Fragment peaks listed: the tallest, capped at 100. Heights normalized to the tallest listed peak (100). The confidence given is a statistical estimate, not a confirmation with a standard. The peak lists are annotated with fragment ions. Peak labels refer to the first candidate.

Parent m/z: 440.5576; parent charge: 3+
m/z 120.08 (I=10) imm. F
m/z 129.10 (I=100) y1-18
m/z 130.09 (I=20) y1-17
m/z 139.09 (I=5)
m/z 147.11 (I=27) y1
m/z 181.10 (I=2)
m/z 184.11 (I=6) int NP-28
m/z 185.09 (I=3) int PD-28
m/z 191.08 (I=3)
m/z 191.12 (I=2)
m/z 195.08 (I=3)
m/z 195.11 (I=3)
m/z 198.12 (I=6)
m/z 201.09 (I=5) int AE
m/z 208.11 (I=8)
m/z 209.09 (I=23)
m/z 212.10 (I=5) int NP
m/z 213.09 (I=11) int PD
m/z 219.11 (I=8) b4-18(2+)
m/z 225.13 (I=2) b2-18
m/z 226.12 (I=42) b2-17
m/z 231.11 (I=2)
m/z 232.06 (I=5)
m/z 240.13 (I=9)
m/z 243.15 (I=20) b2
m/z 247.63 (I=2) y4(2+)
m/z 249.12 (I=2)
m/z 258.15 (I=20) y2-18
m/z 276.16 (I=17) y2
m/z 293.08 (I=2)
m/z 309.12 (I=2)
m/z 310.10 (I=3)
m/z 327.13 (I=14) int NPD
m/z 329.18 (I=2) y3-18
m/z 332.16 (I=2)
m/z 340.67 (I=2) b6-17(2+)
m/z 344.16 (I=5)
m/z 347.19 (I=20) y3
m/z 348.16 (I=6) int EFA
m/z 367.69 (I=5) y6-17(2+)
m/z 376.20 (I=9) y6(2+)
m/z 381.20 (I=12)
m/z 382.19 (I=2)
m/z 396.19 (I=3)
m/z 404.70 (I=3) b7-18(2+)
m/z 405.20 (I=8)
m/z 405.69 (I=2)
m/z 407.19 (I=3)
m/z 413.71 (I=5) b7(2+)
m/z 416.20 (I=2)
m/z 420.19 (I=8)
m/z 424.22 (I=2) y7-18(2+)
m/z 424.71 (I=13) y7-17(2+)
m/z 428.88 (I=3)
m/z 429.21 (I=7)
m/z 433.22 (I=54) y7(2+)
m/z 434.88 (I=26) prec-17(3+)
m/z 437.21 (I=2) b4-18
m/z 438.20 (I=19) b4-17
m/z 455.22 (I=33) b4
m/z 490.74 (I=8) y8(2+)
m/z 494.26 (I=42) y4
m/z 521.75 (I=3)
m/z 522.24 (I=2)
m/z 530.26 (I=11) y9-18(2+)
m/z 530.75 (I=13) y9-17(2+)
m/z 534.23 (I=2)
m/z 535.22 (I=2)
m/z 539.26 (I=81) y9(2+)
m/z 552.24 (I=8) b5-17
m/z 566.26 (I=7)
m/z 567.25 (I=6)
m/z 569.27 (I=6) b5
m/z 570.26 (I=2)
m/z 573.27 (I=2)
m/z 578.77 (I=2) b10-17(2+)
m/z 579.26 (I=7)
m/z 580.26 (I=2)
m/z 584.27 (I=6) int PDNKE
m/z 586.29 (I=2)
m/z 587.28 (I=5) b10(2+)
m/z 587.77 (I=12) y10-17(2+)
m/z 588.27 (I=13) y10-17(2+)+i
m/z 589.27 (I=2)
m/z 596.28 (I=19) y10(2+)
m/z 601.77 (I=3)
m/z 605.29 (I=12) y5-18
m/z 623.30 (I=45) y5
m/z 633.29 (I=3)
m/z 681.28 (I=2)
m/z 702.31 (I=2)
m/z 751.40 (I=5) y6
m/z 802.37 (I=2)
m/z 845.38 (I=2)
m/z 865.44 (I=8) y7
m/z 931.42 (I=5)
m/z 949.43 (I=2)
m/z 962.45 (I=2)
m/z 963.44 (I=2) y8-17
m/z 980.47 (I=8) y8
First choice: KNPDNKEFAEK (0.99)
Modified residues: none
Molecular formula: C57H90N16O20
Monoisotopic mass: 1318.6517 Da
Explained intensity: 81%
Protein's organism: Homo sapiens
Precursor neutral mass: 1318.651 Da
Order not fixed by the main ion series: none

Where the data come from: This one is from Homo sapiens. The peptide ions were fragmented by HCD.